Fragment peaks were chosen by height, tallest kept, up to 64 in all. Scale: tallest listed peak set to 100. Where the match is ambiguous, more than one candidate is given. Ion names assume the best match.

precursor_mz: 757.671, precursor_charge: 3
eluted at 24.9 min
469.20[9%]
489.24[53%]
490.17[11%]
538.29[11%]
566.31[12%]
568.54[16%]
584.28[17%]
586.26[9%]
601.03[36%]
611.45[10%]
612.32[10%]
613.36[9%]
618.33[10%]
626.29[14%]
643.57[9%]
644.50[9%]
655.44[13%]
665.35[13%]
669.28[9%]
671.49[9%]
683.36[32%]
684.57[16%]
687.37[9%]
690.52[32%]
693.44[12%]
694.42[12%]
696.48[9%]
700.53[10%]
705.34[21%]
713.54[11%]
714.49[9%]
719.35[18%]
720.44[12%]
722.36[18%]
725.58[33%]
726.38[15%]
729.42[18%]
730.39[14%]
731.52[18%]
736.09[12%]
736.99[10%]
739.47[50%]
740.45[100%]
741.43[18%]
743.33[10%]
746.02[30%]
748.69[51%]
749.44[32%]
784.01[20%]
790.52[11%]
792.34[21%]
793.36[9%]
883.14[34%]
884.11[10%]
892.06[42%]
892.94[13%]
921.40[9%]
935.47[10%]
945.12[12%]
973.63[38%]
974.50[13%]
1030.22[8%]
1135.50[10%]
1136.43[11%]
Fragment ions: {"y4": 489.24, "y5": 618.33, "y6": 705.34, "y7": 792.34, "y8": 921.40, "y10": 1136.43, "y13++": 729.42, "y17++": 945.12, "y18++": 973.63, "y19++": 1030.22, "b11": 1135.50, "b14++": 740.45, "b15++": 784.01, "b17++": 892.06, "b17-H2O++": 883.14, "y4 isotope": 490.17, "y7 isotope": 793.36}
Best match: DPLGSTQDHALSQESSEPGC[Carbamidomethyl]R
Confidence in the match: firm, 99%
Calculated monoisotopic mass: 2269.9870 Da
Share of listed intensity explained: 36%
Bonds covered: 10 of 20
Order taken from the database: D1-P2, S5-D8, H9-L11, S12-Q13, P18-R21

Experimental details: The sample: run type: standard; material: synthetic tryptic peptide pool. Fragmentation was carried out by CID, with Orbitrap Fusion ETD as the instrument. Low-resolution MS/MS; allow 0.5 m/z on fragment masses. Source: synthetic peptides.